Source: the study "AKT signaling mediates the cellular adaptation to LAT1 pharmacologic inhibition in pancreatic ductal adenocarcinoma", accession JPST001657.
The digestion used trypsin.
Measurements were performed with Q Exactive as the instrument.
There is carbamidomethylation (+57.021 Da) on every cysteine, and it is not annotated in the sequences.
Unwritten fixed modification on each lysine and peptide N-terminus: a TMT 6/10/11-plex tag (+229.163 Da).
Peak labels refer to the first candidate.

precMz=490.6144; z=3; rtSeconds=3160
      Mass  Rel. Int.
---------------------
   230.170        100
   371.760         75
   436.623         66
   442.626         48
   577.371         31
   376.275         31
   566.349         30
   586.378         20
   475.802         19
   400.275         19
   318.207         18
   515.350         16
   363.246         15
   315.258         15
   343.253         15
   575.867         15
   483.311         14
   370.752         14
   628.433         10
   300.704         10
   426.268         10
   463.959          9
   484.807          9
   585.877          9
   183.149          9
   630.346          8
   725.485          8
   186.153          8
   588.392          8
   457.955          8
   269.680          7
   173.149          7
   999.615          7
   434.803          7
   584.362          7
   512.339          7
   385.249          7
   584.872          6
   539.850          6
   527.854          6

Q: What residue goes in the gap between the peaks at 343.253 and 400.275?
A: Between the peaks lies a gap of 57.022, matching glycine (G), for which the residue mass is 57.021.

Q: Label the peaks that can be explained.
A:
230.170: whole tag
315.258: a1
343.253: b1
363.246: y4-NH3++
371.760: y4++
376.275: y1
400.275: b2
457.955: prec-H3PO4+++
483.311: b3-CH4SO
515.350: y2-NH3
628.433: y3-NH3
630.346: b4-H3PO4
725.485: y4-NH3

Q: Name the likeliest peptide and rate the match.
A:
1. LGM[Oxidation]T[Phospho]PIRK: good

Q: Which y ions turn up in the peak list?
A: y1 and y4.

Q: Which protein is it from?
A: Structural maintenance of chromosomes flexible hinge domain-containing protein 1 (SMCHD1, A6NHR9), residues 1959 to 1966.